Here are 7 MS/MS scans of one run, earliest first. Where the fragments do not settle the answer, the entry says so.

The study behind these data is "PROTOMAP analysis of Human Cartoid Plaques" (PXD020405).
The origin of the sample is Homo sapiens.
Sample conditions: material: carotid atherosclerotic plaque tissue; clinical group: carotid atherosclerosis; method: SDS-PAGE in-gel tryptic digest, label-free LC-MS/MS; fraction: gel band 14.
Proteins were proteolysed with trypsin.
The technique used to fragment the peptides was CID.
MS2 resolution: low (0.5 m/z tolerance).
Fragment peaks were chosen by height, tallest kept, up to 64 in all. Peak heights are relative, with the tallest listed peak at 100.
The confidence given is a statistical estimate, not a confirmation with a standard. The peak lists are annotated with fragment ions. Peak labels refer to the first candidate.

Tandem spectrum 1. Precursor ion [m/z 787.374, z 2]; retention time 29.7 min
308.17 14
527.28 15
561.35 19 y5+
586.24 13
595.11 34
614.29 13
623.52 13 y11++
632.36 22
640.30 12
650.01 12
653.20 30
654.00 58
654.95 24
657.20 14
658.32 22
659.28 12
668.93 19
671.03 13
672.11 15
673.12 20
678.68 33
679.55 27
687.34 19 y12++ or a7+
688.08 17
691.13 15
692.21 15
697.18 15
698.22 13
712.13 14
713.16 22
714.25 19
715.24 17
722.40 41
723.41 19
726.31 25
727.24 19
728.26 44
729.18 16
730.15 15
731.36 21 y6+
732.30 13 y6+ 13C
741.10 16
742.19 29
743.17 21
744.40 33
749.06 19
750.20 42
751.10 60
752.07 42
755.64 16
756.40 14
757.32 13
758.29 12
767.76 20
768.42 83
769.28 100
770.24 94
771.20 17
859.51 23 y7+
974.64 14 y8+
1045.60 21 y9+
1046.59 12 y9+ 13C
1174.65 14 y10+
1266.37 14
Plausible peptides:
1) AEQAEADKK(+42.01)AAEDR	0.85
Molecular formula: C63H104N20O27 | Source protein: Tropomyosin alpha-1 chain (TPM1, P09493) | Protein's organism: Homo sapiens

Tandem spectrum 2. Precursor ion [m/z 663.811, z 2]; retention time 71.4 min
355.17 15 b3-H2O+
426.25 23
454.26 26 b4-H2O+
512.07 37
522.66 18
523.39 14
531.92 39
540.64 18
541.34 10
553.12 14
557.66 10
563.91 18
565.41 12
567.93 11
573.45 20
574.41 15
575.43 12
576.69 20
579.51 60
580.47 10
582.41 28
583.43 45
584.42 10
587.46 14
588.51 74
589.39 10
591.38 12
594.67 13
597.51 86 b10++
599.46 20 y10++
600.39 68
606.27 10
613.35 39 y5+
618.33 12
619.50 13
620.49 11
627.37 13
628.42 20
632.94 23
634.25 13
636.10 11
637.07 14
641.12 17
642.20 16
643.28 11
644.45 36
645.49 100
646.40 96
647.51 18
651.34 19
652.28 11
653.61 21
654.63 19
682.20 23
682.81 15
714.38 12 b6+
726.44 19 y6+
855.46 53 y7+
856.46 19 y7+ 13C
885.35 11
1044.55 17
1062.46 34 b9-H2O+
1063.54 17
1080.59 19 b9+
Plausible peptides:
1) EENVEIHQTLD	0.99
Molecular formula: C55H87N15O23 | Cleavage: one end was not made by the enzyme

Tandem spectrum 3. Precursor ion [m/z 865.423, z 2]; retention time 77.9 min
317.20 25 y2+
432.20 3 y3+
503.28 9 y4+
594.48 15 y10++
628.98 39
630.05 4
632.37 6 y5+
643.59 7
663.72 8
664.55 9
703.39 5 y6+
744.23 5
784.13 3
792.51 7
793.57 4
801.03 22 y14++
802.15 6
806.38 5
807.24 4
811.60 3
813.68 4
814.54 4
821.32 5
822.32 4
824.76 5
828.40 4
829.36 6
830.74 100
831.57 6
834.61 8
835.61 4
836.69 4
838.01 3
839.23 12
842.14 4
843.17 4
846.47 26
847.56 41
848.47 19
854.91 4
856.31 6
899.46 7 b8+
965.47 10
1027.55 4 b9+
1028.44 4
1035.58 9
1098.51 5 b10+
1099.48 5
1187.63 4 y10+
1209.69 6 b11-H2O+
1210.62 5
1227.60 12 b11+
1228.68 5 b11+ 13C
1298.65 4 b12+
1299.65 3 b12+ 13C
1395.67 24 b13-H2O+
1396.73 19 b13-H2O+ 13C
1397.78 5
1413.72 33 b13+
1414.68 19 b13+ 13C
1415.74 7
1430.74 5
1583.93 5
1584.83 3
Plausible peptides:
1) ENAIDRAEQAEADK(+42.01)K	0.45
2) ENALDRAEQAEADK(+42.01)K	0.45
Mass alone cannot separate the I and L versions.

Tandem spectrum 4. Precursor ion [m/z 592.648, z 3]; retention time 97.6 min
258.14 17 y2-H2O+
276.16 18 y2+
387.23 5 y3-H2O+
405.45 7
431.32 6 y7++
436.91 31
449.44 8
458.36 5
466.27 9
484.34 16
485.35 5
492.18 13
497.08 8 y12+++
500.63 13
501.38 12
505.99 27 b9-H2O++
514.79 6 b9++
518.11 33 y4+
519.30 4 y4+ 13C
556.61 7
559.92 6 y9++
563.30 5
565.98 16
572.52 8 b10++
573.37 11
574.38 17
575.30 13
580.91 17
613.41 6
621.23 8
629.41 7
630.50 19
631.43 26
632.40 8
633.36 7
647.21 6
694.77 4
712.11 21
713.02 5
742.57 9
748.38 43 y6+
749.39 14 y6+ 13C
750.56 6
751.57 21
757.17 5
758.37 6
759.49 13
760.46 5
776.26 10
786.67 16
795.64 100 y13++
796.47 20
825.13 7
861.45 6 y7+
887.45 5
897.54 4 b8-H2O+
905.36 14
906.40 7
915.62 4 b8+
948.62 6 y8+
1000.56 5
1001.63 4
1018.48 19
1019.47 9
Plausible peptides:
1) SVTKLEK(+42.01)SIDDLEEK	0.85
Molecular formula: C76H130N18O30

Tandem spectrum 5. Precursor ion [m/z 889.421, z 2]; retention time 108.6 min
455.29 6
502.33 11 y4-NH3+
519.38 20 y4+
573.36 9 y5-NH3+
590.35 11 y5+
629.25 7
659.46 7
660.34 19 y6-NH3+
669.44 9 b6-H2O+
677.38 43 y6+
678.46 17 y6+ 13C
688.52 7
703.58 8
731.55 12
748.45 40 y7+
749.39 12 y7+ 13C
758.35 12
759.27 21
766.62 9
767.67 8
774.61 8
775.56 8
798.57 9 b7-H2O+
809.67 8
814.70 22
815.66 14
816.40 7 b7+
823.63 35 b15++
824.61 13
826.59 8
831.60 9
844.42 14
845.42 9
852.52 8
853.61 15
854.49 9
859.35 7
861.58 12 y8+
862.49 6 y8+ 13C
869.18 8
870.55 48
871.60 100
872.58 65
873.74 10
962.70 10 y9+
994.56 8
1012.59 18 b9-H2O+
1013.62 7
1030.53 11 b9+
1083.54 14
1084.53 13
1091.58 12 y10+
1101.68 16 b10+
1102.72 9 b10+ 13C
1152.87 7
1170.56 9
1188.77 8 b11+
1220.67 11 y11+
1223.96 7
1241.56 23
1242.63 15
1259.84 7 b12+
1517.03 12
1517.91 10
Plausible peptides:
1) TIDDLEETLASAKEEN	0.99
Molecular formula: C73H120N18O33 | Cleavage: one end was not made by the enzyme

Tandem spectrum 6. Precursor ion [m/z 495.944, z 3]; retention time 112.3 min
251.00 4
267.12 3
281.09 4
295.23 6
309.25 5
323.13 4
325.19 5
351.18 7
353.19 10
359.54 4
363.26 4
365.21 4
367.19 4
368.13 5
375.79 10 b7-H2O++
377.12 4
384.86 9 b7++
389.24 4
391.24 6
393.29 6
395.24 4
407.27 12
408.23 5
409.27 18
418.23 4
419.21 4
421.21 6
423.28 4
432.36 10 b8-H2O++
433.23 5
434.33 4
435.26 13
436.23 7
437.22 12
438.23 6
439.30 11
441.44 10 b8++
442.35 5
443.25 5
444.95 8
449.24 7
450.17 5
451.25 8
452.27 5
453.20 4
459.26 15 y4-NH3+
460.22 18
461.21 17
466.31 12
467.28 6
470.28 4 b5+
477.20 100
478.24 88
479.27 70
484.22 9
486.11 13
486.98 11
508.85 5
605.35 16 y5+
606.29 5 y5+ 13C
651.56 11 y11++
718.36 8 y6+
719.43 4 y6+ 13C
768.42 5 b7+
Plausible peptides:
1) LATALQK(+42.01)LEEAEK	0.90
Molecular formula: C65H112N16O23

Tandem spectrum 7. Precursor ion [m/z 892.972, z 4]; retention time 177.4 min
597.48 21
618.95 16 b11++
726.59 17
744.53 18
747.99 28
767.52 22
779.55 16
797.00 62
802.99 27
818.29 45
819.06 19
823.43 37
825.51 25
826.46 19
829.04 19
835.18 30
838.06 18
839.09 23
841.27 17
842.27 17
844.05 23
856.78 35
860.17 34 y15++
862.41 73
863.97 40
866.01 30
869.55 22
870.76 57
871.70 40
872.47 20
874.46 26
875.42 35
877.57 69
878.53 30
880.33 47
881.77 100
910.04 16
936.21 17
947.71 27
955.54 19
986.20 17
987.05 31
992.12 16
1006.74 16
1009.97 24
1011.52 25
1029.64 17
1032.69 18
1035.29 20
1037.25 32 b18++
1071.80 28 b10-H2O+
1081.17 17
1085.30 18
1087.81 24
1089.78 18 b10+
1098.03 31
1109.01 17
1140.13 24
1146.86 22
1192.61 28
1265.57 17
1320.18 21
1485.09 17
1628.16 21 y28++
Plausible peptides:
1) LKAKSLLVVHFWAPWAPQC(+57.02)AQMNEVMAELAK selected as M+2	0.25